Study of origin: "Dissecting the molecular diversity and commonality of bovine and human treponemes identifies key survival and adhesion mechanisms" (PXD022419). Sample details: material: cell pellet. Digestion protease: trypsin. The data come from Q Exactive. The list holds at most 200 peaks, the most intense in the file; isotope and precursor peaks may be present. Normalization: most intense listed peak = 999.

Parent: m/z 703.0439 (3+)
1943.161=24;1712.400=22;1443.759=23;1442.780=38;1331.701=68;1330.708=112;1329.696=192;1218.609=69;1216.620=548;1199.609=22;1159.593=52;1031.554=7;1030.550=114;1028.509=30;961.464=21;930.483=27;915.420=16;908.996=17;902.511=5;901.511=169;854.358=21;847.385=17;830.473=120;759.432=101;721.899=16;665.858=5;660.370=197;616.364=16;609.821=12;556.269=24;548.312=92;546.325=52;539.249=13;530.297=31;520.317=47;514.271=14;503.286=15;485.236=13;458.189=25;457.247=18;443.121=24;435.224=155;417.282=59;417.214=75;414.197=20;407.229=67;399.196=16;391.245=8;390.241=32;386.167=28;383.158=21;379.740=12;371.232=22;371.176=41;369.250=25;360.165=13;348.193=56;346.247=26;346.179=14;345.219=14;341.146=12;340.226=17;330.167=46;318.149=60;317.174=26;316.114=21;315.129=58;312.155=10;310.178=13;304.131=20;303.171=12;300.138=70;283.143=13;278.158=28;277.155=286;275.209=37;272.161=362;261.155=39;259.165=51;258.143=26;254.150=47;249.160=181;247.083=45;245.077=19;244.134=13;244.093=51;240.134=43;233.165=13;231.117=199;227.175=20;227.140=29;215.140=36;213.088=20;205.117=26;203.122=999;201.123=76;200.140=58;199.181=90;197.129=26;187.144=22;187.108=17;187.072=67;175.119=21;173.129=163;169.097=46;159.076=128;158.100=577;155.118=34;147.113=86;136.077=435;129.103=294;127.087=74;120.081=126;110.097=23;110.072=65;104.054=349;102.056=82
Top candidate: MVSALYLIGEEAAVNEAAKK
Conf.: secure
Other contenders: nothing close
Modified residues: none
Formula: C93H155N23O30S
Calculated monoisotopic mass: 2106.1031 Da
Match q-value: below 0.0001
Protein: Phosphate acetyltransferase (pta, A0A0B7GS72)
Neutral mass: 2106.110 Da
Peak annotations:
203.122 → a2
1216.620 → y12
136.077 → Imm-Y
272.161 → internal-SAL
104.054 → Imm-M
129.103 → y1-H2O
277.155 → internal-LY
231.117 → b2
660.370 → y6
1329.696 → y13
249.160 → internal-LY-CO
901.511 → y9
435.224 → internal-SALY
159.076 → internal-SA
830.473 → y8
1030.550 → y10
1330.708 → y13 isotope
759.432 → y7
199.181 → internal-LI-CO
147.113 → y1
102.056 → Imm-E
300.138 → b3-H2O
1331.701 → y13 2nd isotope
187.072 → internal-GE
407.229 → y8-NH3^2+
318.149 → b3
417.282 → y4
315.129 → internal-NEA
200.140 → internal-AK
348.193 → internal-ALY
546.325 → y5
1159.593 → y11
244.093 → internal-NE
254.150 → internal-SAL-H2O
169.097 → internal-VS-H2O
240.134 → internal-VSA-H2O
371.176 → b4-H2O
1442.780 → y14
275.209 → y2
390.241 → internal-LYL
278.158 → internal-LY isotope
386.167 → internal-NEAA
930.483 → y18-NH3^2+
258.143 → internal-VSA
346.247 → y3
371.232 → internal-VSAL
316.114 → internal-GEE
227.175 → internal-LI
414.197 → internal-AVNE
187.108 → internal-VS
721.899 → y14^2+
391.245 → internal-LYL isotope
1031.554 → y10 isotope
902.511 → y9 isotope